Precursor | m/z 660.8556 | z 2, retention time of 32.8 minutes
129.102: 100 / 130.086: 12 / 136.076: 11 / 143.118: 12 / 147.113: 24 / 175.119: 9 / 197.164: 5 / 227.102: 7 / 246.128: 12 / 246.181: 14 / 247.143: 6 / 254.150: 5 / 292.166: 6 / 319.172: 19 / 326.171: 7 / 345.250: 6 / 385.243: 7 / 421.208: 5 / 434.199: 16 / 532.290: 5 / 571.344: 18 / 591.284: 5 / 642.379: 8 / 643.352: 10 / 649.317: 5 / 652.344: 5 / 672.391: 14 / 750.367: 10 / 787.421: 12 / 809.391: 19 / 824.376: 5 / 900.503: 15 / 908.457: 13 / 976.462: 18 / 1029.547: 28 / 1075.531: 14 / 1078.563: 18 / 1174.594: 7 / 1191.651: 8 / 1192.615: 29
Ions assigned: no ion series assigned
Putative peptide: no peptide assigned

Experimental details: Sample details: organism: Metallosphaera javensis; material: whole cells; treatment: none (host monoculture). Digestion: trypsin. These are HCD spectra acquired on Orbitrap Exploris 480.